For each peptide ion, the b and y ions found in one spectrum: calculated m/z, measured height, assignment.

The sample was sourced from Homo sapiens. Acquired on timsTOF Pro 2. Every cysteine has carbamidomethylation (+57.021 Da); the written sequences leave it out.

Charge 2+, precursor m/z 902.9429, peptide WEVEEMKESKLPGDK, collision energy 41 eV
316.129/100 b2; 416.214/43 y4;
529.298/78 y5; 544.240/52 b4;
673.283/42 b5; 744.425/66 y7;
873.468/63 y8; 932.418/39 b7;
1132.603/70 y10; 1148.493/36 b9;
1276.588/48 b10; 1389.672/42 b11

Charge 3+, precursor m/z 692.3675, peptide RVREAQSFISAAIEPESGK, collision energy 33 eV
204.134/62 y2; 291.166/57 y3;
487.762/60 b8++; 517.262/69 y5;
544.304/62 b9++; 587.820/39 b10++;
612.358/39 b5; 623.339/59 b11++;
646.304/51 y6; 658.857/100 b12++;
715.399/45 b13++; 759.388/49 y7;
779.920/56 b14++; 827.448/57 b7;
828.447/52 b15++; 830.425/26 y8;
892.968/53 b16++; 901.463/75 y9;
936.484/46 b17++; 959.997/69 y18++;
964.995/81 b18++; 974.517/53 b8;
1101.579/44 y11

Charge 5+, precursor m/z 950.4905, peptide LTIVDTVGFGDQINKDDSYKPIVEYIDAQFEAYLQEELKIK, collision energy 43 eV
215.139/44 b2; 500.806/57 y8++;
542.318/46 b5; 643.366/61 b6;
742.435/32 b7; 759.461/15 y6;
799.456/40 b8; 887.520/38 y7;
912.973/100 y15++; 969.515/31 y16++;
1000.604/43 y8; 1003.546/68 b10;
1051.046/49 y17++; 1163.667/32 y9;
1270.170/56 y21++; 1324.676/42 b24++;
1363.747/32 y11

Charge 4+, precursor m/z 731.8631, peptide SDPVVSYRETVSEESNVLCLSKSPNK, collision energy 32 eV
300.119/57 b3; 387.229/64 y7++;
399.187/78 b4; 467.245/56 y8++;
498.256/37 b5; 523.787/63 y9++;
573.336/41 y5; 617.309/100 b11++;
660.367/59 y6; 738.380/65 y13++;
773.452/29 y7; 789.868/37 b14++;
846.417/17 y15++; 933.482/51 y8;
939.939/62 b17++; 1046.566/41 y9;
1145.635/33 y10

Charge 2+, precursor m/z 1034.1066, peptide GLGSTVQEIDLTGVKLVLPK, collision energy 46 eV
244.166/100 y2; 456.318/26 y4;
515.282/60 b6; 643.341/55 b7;
697.497/26 y6; 772.384/41 b8;
853.587/43 y8; 885.468/39 b9;
954.635/47 y9; 1000.495/16 b10;
1067.719/27 y10; 1113.579/52 b11;
1182.746/59 y11; 1295.830/30 y12;
1424.872/33 y13; 1552.931/36 y14;
1651.999/14 y15

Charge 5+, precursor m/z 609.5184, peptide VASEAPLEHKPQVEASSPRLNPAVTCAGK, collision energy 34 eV
204.134/34 y2; 258.145/31 b3;
275.171/35 y3; 435.202/26 y4;
458.225/28 b5; 536.250/47 y5;
555.277/22 b6; 635.318/11 y6;
642.348/41 y12++; 706.355/10 y7;
729.380/18 y14++; 764.899/30 y15++;
803.408/42 y8; 829.420/42 y16++;
878.954/26 y17++; 880.944/26 b17++;
917.451/14 y9; 929.471/33 b18++;
991.510/100 y19++; 1007.521/26 b19++;
1055.557/21 y20++; 1124.087/27 y21++;
1188.608/14 y22++

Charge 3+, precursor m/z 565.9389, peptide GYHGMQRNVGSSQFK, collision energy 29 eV
358.151/12 b3; 472.711/41 b8++;
575.802/28 y10++; 594.272/46 b11++;
637.788/3 b12++; 653.325/17 y6;
669.833/100 y12++; 701.818/49 b13++;
738.362/34 y13++

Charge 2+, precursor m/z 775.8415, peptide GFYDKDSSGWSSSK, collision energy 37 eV
321.177/63 y3; 408.209/70 y4;
483.187/72 b4; 726.309/41 b6;
738.342/56 y7; 813.341/47 b7;
825.374/95 y8; 940.401/100 y9;
957.395/50 b9; 1068.496/43 y10;
1183.523/52 y11; 1317.538/37 b12;
1493.654/48 y13